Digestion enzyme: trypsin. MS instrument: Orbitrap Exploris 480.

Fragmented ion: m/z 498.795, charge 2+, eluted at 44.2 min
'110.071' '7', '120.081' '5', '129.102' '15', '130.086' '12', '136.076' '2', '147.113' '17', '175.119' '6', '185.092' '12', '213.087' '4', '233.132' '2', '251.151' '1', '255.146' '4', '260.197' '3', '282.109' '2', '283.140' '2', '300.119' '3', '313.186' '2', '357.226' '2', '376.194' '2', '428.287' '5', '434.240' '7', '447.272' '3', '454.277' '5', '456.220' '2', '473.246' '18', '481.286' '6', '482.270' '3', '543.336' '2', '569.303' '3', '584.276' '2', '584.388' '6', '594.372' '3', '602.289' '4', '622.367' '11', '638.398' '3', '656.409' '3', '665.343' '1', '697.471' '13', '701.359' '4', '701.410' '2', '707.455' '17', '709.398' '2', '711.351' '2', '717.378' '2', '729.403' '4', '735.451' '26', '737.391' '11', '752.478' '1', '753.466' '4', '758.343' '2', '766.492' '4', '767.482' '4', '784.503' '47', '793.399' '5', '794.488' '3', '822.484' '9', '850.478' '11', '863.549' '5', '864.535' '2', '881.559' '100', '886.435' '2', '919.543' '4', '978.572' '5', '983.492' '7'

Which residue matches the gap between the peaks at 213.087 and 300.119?
The distance between the peaks is 87.032, which fits the residue mass of serine (S), 87.032.

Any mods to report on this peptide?
Negative.

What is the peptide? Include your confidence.
DPSLRPALK (confidence 0.99)

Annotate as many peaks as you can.
147.11 → y1
260.20 → y2
428.29 → y4
584.39 → y5
697.47 → y6
784.50 → y7
881.56 → y8
213.09 → b2
300.12 → b3
569.30 → b5
737.39 → b7
850.48 → b8
129.10 → y1-H2O
130.09 → y1-NH3
766.49 → y7-H2O
767.48 → y7-NH3
863.55 → y8-H2O
864.54 → y8-NH3
282.11 → b3-H2O
185.09 → a2
709.40 → a7
822.48 → a8
357.23 → int. SLR
454.28 → int. PSLR
622.37 → int. PSLRPA

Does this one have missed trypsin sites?
No, none.

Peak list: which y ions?
y1, y2, y4, y5, y6, y7 and y8.